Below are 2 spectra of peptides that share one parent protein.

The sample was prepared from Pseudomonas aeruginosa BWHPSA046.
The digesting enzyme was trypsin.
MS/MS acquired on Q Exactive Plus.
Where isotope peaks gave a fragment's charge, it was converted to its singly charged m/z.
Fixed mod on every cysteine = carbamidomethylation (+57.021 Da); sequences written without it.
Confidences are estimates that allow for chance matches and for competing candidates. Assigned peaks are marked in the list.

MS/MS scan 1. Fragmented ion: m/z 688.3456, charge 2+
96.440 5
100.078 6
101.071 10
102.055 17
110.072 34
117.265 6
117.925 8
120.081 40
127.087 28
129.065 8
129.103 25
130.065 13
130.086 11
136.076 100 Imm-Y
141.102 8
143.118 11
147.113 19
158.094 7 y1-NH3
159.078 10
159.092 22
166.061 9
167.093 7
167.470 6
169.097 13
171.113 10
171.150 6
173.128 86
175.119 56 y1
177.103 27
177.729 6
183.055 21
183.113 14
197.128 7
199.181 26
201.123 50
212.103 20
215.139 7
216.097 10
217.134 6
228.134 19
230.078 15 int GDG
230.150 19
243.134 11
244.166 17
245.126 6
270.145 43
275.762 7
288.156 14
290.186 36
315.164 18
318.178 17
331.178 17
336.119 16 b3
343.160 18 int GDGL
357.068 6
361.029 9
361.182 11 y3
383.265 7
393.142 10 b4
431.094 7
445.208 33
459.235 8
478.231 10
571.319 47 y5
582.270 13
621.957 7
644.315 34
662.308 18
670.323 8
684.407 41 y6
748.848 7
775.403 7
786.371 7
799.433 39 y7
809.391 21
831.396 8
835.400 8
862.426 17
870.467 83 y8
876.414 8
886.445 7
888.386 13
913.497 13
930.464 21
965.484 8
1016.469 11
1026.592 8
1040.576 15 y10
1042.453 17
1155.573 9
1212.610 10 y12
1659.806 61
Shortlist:
  YGDGLADLPLADR (99%)

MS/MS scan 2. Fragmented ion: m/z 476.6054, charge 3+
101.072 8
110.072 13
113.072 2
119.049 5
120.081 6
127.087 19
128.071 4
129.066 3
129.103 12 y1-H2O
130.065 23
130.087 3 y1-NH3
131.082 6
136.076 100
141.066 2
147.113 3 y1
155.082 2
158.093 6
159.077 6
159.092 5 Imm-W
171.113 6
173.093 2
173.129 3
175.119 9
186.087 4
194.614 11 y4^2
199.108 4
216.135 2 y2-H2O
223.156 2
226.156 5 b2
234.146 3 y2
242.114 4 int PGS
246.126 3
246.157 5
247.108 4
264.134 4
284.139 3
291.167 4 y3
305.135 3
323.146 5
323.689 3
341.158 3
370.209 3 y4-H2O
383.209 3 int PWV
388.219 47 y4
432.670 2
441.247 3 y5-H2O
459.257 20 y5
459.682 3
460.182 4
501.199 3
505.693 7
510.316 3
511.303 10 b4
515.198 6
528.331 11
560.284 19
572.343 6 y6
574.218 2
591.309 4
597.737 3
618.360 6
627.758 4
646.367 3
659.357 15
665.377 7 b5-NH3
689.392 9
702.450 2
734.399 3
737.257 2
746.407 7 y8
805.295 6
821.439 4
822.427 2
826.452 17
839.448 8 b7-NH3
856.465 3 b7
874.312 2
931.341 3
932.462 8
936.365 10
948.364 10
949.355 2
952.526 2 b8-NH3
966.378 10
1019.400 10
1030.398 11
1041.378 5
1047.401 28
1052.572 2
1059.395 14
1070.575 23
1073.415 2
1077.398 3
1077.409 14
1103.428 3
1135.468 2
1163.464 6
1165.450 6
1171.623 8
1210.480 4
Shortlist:
  KPWVK(+43.01)SSLAPGSK (90%)

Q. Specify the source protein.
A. Aconitate hydratase A (acnA, Q9I3F5).

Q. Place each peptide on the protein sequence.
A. YGDGLADLPLADR (288-300), KPWVKSSLAPGSK (481-493).

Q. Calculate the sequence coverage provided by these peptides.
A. They account for 26 of the protein's 910 residues (3%).